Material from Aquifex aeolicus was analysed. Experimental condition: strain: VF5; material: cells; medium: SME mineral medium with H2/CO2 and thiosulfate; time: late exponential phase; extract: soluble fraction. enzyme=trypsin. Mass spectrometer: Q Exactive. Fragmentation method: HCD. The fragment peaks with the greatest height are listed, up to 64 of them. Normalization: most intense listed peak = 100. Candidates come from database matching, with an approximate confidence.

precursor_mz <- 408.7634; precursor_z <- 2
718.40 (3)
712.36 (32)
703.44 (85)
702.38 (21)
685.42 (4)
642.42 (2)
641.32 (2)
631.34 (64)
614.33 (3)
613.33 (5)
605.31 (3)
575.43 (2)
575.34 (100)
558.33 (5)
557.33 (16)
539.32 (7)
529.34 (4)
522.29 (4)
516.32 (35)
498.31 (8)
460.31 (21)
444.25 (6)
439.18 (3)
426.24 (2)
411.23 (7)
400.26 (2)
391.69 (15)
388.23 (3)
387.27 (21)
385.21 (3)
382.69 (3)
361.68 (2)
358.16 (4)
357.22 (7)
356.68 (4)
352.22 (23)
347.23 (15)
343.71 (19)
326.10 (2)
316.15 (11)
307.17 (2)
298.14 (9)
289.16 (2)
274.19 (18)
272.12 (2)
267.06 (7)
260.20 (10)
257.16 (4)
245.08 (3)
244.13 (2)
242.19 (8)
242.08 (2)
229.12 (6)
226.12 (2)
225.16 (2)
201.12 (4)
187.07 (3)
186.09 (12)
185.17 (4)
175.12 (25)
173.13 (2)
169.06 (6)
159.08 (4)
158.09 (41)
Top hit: IKDISIK
Assignment confidence: 50%
Also possible: LKDLSLK (prob. 50%)
Peak assignments (best match): 260.20 = y2, 347.23 = y3, 460.31 = y4, 575.34 = y5, 703.44 = y6, 352.22 = y6 2+, 242.19 = b2, 357.22 = b3, 557.33 = b5, 685.42 = y6-H2O, 343.71 = y6-NH3 2+, 225.16 = b2-NH3, 539.32 = b5-H2O, 173.13 = internal-IS-CO, 201.12 = internal-IS, 229.12 = internal-DI, 244.13 = internal-KD, 298.14 = internal-DIS-H2O, 316.15 = internal-DIS, 444.25 = internal-KDIS
Likely co-fragmented peptide: NADELVR (2+, m/z 408.71): 175.12 = y1, 186.09 = b2, 274.19 = y2, 387.27 = y3, 516.32 = y4, 631.34 = y5, 702.38 = y6